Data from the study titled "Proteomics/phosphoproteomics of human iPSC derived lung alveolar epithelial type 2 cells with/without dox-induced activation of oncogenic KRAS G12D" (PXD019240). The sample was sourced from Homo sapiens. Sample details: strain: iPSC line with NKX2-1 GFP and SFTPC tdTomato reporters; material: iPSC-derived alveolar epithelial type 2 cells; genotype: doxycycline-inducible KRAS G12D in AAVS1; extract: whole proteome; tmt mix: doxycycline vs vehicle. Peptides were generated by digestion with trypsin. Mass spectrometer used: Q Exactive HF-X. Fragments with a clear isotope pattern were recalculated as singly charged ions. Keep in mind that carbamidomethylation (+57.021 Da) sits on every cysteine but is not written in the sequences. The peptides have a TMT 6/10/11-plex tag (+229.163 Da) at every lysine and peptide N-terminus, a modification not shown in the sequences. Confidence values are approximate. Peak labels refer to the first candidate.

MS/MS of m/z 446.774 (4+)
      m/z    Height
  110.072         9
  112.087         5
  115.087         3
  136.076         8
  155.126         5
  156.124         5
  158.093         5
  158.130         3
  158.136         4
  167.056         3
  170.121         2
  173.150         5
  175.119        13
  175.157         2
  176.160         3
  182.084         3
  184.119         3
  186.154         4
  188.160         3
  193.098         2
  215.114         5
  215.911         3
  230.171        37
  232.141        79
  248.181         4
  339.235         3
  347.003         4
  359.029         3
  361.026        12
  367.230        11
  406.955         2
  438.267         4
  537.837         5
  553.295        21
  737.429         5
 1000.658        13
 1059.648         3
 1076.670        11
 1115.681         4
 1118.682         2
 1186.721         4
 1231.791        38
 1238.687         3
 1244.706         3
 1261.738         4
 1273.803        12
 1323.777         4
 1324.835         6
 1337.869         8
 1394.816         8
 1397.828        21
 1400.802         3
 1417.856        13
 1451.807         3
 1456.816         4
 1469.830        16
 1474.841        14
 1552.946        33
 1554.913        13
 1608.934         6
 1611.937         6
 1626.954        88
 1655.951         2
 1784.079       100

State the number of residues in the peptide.
10 residues.

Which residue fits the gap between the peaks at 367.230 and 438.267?
Gap of 71.037 observed, consistent with residue mass 71.037 for alanine (A).

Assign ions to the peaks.
m/z 175.119: y1
m/z 232.141: y2
m/z 1231.791: y7
m/z 1417.856: y9
m/z 367.230: b1
m/z 184.119: b1²⁺
m/z 438.267: b2
m/z 553.295: b3
m/z 1324.835: b6
m/z 1552.946: b8
m/z 158.093: y1-NH3
m/z 215.114: y2-NH3
m/z 339.235: a1
m/z 1784.079: parent
m/z 110.072: immonium H
m/z 112.087: immonium R-NH3
m/z 230.171: tag ion

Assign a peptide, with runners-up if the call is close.
HADGKKIDGR, secure, 99%

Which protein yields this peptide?
U1 small nuclear ribonucleoprotein 70 kDa (SNRNP70, P08621), residues 163 to 172.

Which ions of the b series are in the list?
b1, b2, b3, b6 and b8.